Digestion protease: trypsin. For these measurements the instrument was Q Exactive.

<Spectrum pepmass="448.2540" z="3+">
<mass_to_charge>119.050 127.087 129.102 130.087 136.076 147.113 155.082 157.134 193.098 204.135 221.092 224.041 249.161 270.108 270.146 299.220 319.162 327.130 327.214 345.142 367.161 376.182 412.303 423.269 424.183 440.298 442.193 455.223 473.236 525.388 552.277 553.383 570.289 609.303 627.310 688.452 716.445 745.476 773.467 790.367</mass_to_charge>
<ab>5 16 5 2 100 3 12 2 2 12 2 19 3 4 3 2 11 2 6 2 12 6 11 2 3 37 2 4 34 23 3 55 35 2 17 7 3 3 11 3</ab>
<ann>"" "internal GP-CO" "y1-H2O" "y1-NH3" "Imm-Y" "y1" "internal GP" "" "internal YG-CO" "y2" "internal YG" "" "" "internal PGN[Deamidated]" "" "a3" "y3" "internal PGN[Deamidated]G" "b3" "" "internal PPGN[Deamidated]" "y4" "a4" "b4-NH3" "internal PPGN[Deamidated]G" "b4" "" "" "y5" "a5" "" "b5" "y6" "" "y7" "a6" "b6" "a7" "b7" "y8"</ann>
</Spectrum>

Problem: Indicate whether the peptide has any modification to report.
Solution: Yes, modified as follows: deamidation on N11.

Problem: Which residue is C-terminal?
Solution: K, lysine.

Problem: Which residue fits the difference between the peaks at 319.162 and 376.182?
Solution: Subtraction gives 57.020, which matches the residue mass of glycine (G) (57.021).

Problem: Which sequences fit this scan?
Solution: RGILLYGPPGN[Deamidated]GK
Confidence in the match: confident, 99%

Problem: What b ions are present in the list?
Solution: b3, b4, b5, b6 and b7.